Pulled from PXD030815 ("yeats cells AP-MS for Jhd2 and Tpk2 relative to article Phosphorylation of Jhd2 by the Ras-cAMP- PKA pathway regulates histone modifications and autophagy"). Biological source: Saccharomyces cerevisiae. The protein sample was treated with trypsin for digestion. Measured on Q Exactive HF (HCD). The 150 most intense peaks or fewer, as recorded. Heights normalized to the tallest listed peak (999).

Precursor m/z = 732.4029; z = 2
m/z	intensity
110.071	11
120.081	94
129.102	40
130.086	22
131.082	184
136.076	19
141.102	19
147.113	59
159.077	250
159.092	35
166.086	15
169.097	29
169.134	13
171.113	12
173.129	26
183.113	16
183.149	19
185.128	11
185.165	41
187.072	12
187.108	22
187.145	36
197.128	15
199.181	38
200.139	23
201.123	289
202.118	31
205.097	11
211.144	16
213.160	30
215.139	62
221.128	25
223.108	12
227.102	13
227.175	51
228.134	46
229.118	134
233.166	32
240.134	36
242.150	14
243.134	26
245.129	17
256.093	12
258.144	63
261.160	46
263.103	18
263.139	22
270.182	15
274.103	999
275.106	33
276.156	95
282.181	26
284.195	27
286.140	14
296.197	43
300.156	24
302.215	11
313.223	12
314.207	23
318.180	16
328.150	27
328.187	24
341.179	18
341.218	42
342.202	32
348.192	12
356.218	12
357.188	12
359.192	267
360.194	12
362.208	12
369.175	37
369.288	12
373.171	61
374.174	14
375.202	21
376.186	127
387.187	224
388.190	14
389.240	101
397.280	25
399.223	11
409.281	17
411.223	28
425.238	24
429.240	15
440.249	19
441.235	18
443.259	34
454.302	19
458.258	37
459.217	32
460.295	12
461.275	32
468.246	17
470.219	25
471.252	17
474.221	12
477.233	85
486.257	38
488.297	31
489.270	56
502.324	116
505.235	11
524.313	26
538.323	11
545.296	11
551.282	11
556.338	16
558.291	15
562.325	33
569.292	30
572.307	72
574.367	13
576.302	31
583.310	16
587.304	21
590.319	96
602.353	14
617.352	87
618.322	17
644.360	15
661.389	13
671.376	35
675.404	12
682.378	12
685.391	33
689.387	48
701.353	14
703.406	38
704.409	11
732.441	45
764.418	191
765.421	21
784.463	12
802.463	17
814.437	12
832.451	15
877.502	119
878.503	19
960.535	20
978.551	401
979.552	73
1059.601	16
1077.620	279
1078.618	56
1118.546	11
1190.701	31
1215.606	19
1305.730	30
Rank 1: SADIVTLFDLIEK
ID confidence: 99%
Modifications: none
Formula: C67H110N14O22
Precursor mass error: -0.5 ppm
Intensity explained: 75%
Bond coverage: 11 of 12
Protein: Transaldolase (TAL1, P15019)
Residues: 319-331
Taxon: Saccharomyces cerevisiae
Peptide ends: one end was not made by the enzyme
Residues whose order the peaks leave open: S1-A2
Peak assignments: 274.103 b3, 978.551 y8, 201.123 int(VT), 1077.620 y9, 359.192 a4, 159.077 b2, 387.187 b4, 764.418 y6, 131.082 a2, 229.118 int(DI), 376.186 int(LFD), 877.502 y7, 502.324 y4, 389.240 y3, 276.156 y2, 120.081 Imm-F, 617.352 y5, 477.233 int(TLFD), 979.552 y8 M+1, 258.144 y2-H2O, 215.139 int(TL), 147.113 y1, 489.270 int(LFDL), 1078.618 y9 M+1, 227.175 int(LI), 261.160 int(LF), 296.197 int(IVT-H2O), 185.165 int(IV-CO), 129.102 y1-H2O, 199.181 int(LI-CO), 486.257 b5, 458.258 a5, 369.175 b4-H2O, 187.145 int(TL-CO), 275.106 b3 M+1, 233.166 int(LF-CO), 342.202 int(DLI), 461.275 int(VTLF), 1190.701 y10, 1305.730 y11, 213.160 int(IV), 569.292 b6-H2O, 173.129 int(VT-CO), 243.134 int(IE), 300.156 int(ADI), 328.187 int(DIV), 314.207 int(IVT), 130.086 y1-NH3, 765.421 y6 M+1, 587.304 b6, 960.535 y8-H2O, 878.503 y7 M+1, 263.103 int(FD), 468.246 b5-H2O, 1059.601 y9-H2O, 183.113 int(VT-H2O), 644.360 y11-H2O++, 197.128 int(TL-H2O), 388.190 b4 M+1, 256.093 b3-H2O, 360.194 a4 M+1, 187.072 int(AD), 356.218 int(LIE), 682.378 b7-H2O, 362.208 int(TLF), 399.223 int(ADIV)